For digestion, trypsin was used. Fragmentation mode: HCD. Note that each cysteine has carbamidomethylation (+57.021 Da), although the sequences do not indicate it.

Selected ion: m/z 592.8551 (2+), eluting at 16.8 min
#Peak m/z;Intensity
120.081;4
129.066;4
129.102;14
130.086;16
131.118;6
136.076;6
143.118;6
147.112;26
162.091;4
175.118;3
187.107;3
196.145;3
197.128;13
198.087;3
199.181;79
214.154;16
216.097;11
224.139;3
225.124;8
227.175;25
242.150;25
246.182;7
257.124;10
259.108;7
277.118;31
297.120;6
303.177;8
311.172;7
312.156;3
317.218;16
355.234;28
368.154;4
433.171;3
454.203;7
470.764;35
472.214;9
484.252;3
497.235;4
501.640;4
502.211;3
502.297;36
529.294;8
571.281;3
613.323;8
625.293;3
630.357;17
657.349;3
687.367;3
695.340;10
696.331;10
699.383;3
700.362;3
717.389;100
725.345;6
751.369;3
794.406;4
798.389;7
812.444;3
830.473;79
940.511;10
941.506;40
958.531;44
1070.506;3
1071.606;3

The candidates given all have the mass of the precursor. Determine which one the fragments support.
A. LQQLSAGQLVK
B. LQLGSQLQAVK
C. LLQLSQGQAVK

LLQLSQGQAVK, candidate C. b and y ions matched to peaks: 4 for A, 7 for B and 11 for C.

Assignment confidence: 99%
Peaks accounted for: 129.102 y1-18 | 130.086 y1-17 | 147.112 y1 | 198.087 internal SQ-18 | 199.181 a2 | 214.154 internal LQ-28 | 216.097 internal SQ | 227.175 b2 | 242.150 internal LQ | 246.182 y2 | 257.124 internal GQA | 317.218 y3 | 355.234 b3 | 470.764 y9-18(2+) | 502.297 y5 | 630.357 y6 | 699.383 y7-18 | 700.362 y7-17 | 717.389 y7 | 830.473 y8 | 940.511 y9-18 | 941.506 y9-17 | 958.531 y9 | 1071.606 y10